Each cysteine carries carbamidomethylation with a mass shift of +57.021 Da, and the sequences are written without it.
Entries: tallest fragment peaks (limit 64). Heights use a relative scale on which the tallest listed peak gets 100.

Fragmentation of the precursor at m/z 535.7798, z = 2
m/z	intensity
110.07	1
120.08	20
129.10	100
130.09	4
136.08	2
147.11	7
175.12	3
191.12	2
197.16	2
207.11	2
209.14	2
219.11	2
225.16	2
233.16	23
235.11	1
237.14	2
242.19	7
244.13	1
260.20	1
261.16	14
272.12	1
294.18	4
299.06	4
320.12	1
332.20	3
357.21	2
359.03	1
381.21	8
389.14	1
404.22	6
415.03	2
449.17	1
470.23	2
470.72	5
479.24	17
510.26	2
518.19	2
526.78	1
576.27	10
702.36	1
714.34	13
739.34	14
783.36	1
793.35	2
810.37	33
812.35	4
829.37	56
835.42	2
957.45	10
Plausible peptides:
1. LKN[+0.9840]GFESFK: confident, 99%
Molecular formula: C50H75N11O15
Theoretical neutral mass: 1069.5444 Da
Explained intensity: 64%
Bonds covered: 7 of 8
Precursor neutral mass: 1069.545 Da
Residues the ladder does not order: G4-F5
Peaks accounted for: 147.11 -> y1, 294.18 -> y2, 381.21 -> y3, 510.26 -> y4, 714.34 -> y6, 829.37 -> y7, 479.24 -> y8 2+, 242.19 -> b2, 357.21 -> b3, 129.10 -> y1-H2O, 130.09 -> y1-NH3, 812.35 -> y7-NH3, 470.23 -> y8-H2O 2+, 470.72 -> y8-NH3 2+, 225.16 -> b2-NH3, 526.78 -> p-H2O 2+, 207.11 -> internal SF-CO, 235.11 -> internal SF, 244.13 -> internal KN[+0.9840], 320.12 -> internal N[+0.9840]GF, 449.17 -> internal N[+0.9840]GFE, 120.08 -> immonium F

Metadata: The sample was prepared from Marchantia polymorpha. Sample details: run type: fraction series; material: thallus with rhizoids; pooled conditions: Tak-1, Tak-2, Mpfer-1, Mpmri-1; extract: strong cation exchange fractionation; fraction: SCX fraction 8. Proteolytic enzyme: trypsin. Instrument: Q Exactive Plus (fragmentation by HCD).